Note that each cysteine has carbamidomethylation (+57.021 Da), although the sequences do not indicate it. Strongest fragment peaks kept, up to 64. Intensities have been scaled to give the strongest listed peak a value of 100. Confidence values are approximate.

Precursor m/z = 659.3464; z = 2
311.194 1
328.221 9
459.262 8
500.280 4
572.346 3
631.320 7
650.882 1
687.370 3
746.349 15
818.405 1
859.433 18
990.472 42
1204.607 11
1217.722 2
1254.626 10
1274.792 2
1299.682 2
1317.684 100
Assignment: IK(+86.04)MIDMPVER (90%)
Monoisotopic mass: 1316.6832 Da
Precursor mass error: -3.8 ppm
Matched intensity: 93%
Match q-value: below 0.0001
Protein's organism: Mus musculus
Measured neutral mass: 1316.678 Da
Fragment ions: 500.280 -> y4, 631.320 -> y5 +M, 746.349 -> y6 +D, 859.433 -> y7 +I, 990.472 -> y8 +M, 1204.607 -> y9 +K(+86.04), 328.221 -> b2 +IK(+86.04), 459.262 -> b3 +M, 572.346 -> b4 +I, 687.370 -> b5 +D, 818.405 -> b6 +M, 311.194 -> b2-NH3, 1317.684 -> p

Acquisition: Biological source: Mus musculus. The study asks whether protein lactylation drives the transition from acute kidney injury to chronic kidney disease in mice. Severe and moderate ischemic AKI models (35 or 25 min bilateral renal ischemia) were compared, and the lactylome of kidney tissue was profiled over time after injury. Kidney tissue ground in liquid nitrogen and lysed in 8 M urea with deacetylase inhibitors (NAM, TSA). Proteins reduced with DTT, alkylated with iodoacetamide and digested with trypsin. Lactyl-lysine peptides enriched, analysed by LC-MS/MS on a timsTOF Pro. The sample: material: kidney. Proteins were cut into peptides with trypsin. The instrument in this experiment was timsTOF Pro. Note that fragments of known charge are reported as if singly charged.